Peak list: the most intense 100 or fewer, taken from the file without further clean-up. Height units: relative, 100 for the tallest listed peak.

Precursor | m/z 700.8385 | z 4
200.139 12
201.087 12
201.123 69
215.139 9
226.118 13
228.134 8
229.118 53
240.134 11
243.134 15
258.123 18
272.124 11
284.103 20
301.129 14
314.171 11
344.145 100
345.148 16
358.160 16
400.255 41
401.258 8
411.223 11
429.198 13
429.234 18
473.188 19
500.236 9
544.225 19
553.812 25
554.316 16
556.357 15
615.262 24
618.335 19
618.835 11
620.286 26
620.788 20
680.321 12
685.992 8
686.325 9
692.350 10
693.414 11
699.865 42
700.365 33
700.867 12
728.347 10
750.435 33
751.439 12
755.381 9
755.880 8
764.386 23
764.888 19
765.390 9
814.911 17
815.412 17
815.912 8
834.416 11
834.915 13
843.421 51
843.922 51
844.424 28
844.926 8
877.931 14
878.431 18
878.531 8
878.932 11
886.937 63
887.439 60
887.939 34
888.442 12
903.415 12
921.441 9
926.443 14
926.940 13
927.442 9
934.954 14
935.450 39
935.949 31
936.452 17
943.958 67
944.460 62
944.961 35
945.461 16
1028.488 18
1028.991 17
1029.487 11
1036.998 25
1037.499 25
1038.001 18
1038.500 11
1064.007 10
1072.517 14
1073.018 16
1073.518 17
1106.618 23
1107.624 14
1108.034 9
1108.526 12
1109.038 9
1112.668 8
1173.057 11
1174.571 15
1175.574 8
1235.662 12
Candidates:
1) IDDIEAAWNSGTEYEGGNKGHRPGVK	99%
Mods: none
Molecular formula: C120H182N36O42
Explained intensity: 76%
Backbone bonds with an ion: 17 of 25
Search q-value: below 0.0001
From protein: Glutamine synthetase (glnA, B6EGQ9)
Residues: 152-177
Observed mass: 2799.325 Da
Ion assignments: internal-EA = 201.09, a2 = 201.12, internal-IE-CO = 215.14, b2 = 229.12, internal-IE = 243.13, internal-AW = 258.12, internal-EAA = 272.12, internal-WN = 301.13, internal-IEA = 314.17, b3 = 344.15, b3 isotope = 345.15, internal-DIE = 358.16, y4 = 400.26, y4 isotope = 401.26, internal-DIEA = 429.20, internal-DDIE = 473.19, y11(2+) = 553.81, y11(2+) isotope = 554.32, y5 = 556.36, y12(2+) = 618.34, y12(2+) isotope = 618.84, y6 = 693.41, b7 = 728.35, y7 = 750.44, y7 isotope = 751.44, y14-H2O(2+) = 755.38, y14-H2O(2+) isotope = 755.88, y14(2+) = 764.39, y14(2+) isotope = 764.89, y14(2+) 2nd isotope = 765.39, y15(2+) = 814.91, y15(2+) isotope = 815.41, y15(2+) 2nd isotope = 815.91, y16-H2O(2+) = 834.42, y16-NH3(2+) = 834.92, y16(2+) = 843.42, y16(2+) isotope = 843.92, y16(2+) 2nd isotope = 844.42, y16(2+) 3rd isotope = 844.93, y17-H2O(2+) = 877.93, y17-NH3(2+) = 878.43, y8 = 878.53, y17-NH3(2+) isotope = 878.93, y17(2+) = 886.94, y17(2+) isotope = 887.44, y17(2+) 2nd isotope = 887.94, y17(2+) 3rd isotope = 888.44, y18-H2O(2+) = 934.95, y18-NH3(2+) = 935.45, y18-NH3(2+) isotope = 935.95, y18-NH3(2+) 2nd isotope = 936.45, y18(2+) = 943.96, y18(2+) isotope = 944.46, y18(2+) 2nd isotope = 944.96, y18(2+) 3rd isotope = 945.46, y19(2+) = 1037.00, y19(2+) isotope = 1037.50, y19(2+) 2nd isotope = 1038.00, y19(2+) 3rd isotope = 1038.50, y20-NH3(2+) = 1064.01, y20(2+) = 1072.52, y20(2+) isotope = 1073.02, y20(2+) 2nd isotope = 1073.52, y11 = 1106.62, y11 isotope = 1107.62, y21(2+) = 1108.03, y12 = 1235.66

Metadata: Organism: Aliivibrio salmonicida LFI1238. Cultures in minimal medium with 1% beta-chitin harvested at mid-exponential phase; supernatant, pellet and chitin-bound fractions; BugBuster lysis, TCA precipitation, short SDS-gel cleanup, in-gel trypsin digestion, C18 ZipTip; label-free LC-MS/MS on Q Exactive. The enzyme used for digestion was trypsin. Mass spectrometer Q Exactive, fragmentation HCD.